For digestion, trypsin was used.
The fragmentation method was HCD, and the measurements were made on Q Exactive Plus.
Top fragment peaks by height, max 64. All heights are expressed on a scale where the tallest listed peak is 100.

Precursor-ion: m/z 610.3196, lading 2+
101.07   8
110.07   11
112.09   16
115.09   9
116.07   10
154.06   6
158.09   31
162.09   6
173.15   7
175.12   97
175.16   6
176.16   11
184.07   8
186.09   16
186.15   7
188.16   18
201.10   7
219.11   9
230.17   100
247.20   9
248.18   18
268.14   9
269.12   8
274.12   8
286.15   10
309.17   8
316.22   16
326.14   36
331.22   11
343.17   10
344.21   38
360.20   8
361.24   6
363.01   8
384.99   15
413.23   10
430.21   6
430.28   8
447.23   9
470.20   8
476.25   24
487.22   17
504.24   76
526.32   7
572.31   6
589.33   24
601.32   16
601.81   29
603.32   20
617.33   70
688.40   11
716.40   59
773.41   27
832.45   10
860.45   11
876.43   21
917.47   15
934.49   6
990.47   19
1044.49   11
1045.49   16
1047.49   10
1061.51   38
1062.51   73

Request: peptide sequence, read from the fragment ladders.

Precursor at m/z 610.3196 and 2+, hence neutral mass 1218.625 Da.

From a start of water plus a proton (19.018), the y ions read from the C-terminal end:
y1 175.12: +156.10 = R
y3 360.20: +185.08 = a gap that could be A + N, or G + Q
y4 447.23: +87.03 = S
y 603.32: +156.09 = a gap that could be R, or G + V
y 876.43: +273.11 = a gap that could be C(+57.02) + L/I, or S + W
From the last y ion to the whole peptide (MH+): 343.20 = N with the terminal +229.16

Starting from a proton (1.007), the b series reads from the N-terminus:
b1 344.21: +343.20 = N with the terminal +229.16
b2 504.24: +160.03 = C(+57.02)
b3 617.33: +113.09 = L/I
b4 716.40: +99.07 = V
b5 773.41: +57.01 = G
b6 860.45: +87.04 = S
b7 917.47: +57.02 = G
From the last b ion to the whole peptide (MH+, less water): 284.15 = a gap that could be Q + R

Joining the ladders at b 917.47 and y 175.12: 128.05 = Q

Matched peptide: [+229.1629]-NC[+57.0215]LVGSGQR. Calculated mass: 1218.634 Da. Caveat: nothing in these steps tells L from I.

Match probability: 0.99
Matched peaks: 101.07 is imm. Q | 112.09 is imm. R-NH3 | 158.09 is y(1)-NH3 | 175.12 is y(1) | 186.09 is int(GQ) | 230.17 is tag ion | 274.12 is int(C[+57.0215]L) | 286.15 is y(2)-NH3 | 316.22 is a(1) | 343.17 is y(3)-NH3 | 344.21 is b(1) | 360.20 is y(3) | 430.21 is y(4)-NH3 | 447.23 is y(4) | 476.25 is a(2) | 504.24 is b(2) | 589.33 is a(3) | 601.32 is prec-H2O++ | 601.81 is prec-NH3++ | 603.32 is y(6) | 617.33 is b(3) | 688.40 is a(4) | 716.40 is b(4) | 773.41 is b(5) | 832.45 is a(6) | 860.45 is b(6) | 876.43 is y(8) | 917.47 is b(7)